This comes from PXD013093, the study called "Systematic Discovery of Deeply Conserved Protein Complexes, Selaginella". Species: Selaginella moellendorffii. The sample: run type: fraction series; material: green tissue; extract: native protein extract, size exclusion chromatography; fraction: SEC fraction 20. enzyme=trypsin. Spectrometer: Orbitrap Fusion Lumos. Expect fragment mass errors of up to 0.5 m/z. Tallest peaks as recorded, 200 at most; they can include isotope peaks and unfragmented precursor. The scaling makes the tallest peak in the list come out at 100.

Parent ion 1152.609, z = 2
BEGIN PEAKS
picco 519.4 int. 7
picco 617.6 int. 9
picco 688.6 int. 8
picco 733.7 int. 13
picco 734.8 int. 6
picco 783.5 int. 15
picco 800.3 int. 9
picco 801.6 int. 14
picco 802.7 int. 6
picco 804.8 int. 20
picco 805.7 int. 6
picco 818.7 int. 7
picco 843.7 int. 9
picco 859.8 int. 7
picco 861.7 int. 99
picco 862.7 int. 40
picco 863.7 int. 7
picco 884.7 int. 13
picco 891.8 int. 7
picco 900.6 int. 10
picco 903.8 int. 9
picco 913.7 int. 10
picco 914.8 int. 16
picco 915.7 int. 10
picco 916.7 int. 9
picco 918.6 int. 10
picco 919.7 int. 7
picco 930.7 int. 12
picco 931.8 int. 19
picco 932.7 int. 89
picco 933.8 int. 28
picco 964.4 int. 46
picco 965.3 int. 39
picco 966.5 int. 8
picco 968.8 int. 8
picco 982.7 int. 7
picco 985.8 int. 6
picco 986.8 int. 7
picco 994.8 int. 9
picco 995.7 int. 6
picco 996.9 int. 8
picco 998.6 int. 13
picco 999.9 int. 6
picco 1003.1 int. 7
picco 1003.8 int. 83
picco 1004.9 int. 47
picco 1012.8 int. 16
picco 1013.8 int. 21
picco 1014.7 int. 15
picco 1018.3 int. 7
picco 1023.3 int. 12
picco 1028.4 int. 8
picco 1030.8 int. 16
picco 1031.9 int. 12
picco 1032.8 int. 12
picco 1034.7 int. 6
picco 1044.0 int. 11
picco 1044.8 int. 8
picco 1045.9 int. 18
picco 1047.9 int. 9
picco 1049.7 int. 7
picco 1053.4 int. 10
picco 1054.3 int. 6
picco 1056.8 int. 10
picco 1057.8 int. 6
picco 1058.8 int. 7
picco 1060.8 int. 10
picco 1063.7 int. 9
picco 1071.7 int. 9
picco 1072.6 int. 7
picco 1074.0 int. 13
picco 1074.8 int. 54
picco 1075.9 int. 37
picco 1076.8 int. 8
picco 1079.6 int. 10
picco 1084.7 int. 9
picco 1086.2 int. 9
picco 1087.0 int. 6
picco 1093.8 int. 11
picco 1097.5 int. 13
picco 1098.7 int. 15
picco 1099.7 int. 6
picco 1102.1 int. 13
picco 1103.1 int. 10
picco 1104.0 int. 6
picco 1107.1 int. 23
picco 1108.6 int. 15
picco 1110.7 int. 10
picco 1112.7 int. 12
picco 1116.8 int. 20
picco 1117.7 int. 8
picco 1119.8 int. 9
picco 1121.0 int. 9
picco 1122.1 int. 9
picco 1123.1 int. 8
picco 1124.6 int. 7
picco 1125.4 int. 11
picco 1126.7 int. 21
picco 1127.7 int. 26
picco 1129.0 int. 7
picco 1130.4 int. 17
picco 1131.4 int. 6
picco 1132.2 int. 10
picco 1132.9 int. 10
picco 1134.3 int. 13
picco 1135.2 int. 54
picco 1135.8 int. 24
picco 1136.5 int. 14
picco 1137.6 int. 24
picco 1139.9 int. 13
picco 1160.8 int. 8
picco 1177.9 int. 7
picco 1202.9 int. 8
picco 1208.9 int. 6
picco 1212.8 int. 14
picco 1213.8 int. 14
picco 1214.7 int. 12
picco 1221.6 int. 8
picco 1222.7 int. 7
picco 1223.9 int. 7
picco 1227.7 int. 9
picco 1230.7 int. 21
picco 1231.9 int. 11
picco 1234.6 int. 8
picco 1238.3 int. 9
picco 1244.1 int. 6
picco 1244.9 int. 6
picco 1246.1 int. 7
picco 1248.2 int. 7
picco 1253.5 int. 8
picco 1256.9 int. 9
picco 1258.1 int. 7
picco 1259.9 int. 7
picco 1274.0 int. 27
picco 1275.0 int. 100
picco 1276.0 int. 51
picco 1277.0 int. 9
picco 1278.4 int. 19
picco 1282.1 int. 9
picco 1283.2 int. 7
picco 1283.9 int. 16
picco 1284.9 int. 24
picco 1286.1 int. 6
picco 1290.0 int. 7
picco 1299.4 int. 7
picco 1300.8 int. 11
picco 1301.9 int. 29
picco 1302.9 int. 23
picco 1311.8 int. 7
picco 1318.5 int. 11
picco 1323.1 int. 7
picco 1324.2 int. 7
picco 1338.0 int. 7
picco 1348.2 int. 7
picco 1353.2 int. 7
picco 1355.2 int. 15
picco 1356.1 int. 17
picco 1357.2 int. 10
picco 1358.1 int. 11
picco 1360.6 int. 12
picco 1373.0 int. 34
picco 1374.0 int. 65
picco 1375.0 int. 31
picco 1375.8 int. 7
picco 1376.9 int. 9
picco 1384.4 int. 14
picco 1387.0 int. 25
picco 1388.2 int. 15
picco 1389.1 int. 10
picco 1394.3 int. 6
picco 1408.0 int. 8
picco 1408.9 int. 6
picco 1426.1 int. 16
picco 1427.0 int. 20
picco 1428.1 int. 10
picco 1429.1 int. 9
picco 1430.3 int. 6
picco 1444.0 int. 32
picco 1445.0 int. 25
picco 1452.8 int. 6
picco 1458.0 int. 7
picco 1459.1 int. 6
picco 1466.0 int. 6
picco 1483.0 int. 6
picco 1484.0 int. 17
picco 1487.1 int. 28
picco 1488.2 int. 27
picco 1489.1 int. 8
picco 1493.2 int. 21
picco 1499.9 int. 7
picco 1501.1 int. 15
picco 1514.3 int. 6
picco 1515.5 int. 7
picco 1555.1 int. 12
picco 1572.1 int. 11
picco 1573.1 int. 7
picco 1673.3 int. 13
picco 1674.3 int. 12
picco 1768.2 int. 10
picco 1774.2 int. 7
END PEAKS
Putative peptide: QATTETWLVEAAAAGATILTGTK, probability 0.99
PTMs: none
Matched intensity: 41%
Measured neutral mass: 2303.203 Da
Explained peaks: 733.7 -> y7; 734.8 -> y7+i; 801.6 -> b7-NH3; 802.7 -> b7-NH3+i; 804.8 -> y8; 805.7 -> y8+i; 818.7 -> b7; 843.7 -> y9-H2O; 861.7 -> y9; 862.7 -> y9+i; 913.7 -> b8-H2O; 914.8 -> y10-H2O or b8-NH3; 931.8 -> b8; 932.7 -> y10; 933.8 -> y10+i; 985.8 -> y11-H2O; 986.8 -> y11-NH3; 1003.8 -> y11; 1004.9 -> y11+i; 1012.8 -> b9-H2O; 1013.8 -> b9-NH3; 1014.7 -> b9-NH3+i; 1030.8 -> b9; 1031.9 -> b9+i; 1056.8 -> y12-H2O; 1074.8 -> y12; 1075.9 -> y12+i; 1202.9 -> a11; 1212.8 -> b11-H2O; 1256.9 -> y14-H2O; 1275.0 -> y14; 1276.0 -> y14+i; 1301.9 -> b12; 1302.9 -> b12+i; 1373.0 -> b13; 1374.0 -> y15; 1375.0 -> y15+i; 1444.0 -> b14; 1445.0 -> b14+i; 1483.0 -> b15-H2O; 1487.1 -> y16; 1488.2 -> y16+i; 1774.2 -> y18